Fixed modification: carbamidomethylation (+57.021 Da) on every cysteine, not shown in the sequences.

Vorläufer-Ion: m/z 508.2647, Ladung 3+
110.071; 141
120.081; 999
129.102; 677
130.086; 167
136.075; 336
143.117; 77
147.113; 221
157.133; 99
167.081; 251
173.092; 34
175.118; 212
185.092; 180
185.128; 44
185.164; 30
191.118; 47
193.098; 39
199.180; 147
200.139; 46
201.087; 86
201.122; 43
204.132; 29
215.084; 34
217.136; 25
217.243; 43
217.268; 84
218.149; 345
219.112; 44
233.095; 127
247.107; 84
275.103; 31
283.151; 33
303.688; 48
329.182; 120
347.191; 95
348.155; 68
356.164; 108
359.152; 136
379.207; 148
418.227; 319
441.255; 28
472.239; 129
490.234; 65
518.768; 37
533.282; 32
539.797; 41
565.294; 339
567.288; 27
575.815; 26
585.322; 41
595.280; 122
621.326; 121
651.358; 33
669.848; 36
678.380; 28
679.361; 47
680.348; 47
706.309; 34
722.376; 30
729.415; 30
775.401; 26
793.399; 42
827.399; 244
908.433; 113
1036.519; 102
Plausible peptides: {"EMLIKDDLFAEAK": 0.99}
Modified residues: none; Theoretical neutral mass: 1521.7749 Da; Explained intensity: 63%; Bond coverage: 9 of 12; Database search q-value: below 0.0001; Organism: Streptococcus mutans
Marked peaks:
110.071; 141 none
120.081; 999 F immonium
129.102; 677 y(1)-H2O
130.086; 167 y(1)-NH3
136.075; 336 none
143.117; 77 none
147.113; 221 y(1)
157.133; 99 none
167.081; 251 none
173.092; 34 internal AE-CO
175.118; 212 none
185.092; 180 none
185.128; 44 none
185.164; 30 none
191.118; 47 internal FA-CO
193.098; 39 none
199.180; 147 none
200.139; 46 y(2)-H2O
201.087; 86 internal AE
201.122; 43 y(2)-NH3
204.132; 29 none
215.084; 34 none
217.136; 25 none
217.243; 43 none
217.268; 84 none
218.149; 345 y(2)
219.112; 44 internal FA
233.095; 127 a(2)
247.107; 84 none
275.103; 31 none
283.151; 33 y(5)++
303.688; 48 none
329.182; 120 y(3)-H2O
347.191; 95 y(3)
348.155; 68 internal FAE
356.164; 108 b(3)-H2O
359.152; 136 internal KDD
379.207; 148 none
418.227; 319 y(4)
441.255; 28 none
472.239; 129 internal IKDD
490.234; 65 none
518.768; 37 y(9)++
533.282; 32 none
539.797; 41 none
565.294; 339 y(5)
567.288; 27 none
575.815; 26 none
585.322; 41 none
595.280; 122 none
621.326; 121 none
651.358; 33 none
669.848; 36 none
678.380; 28 y(6)
679.361; 47 none
680.348; 47 none
706.309; 34 none
722.376; 30 none
729.415; 30 none
775.401; 26 y(7)-H2O
793.399; 42 y(7)
827.399; 244 b(7)-H2O
908.433; 113 y(8)
1036.519; 102 y(9)

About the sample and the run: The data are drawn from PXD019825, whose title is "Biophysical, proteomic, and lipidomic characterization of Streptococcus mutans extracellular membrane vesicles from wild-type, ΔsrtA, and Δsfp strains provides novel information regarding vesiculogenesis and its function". Origin (species): Streptococcus mutans serotype C. Conditions of this sample: material: cytoplasmic membrane; medium: Terleckyj defined medium; genotype: wild type. Digestion was done with trypsin. Acquisition was done on Q Exactive HF.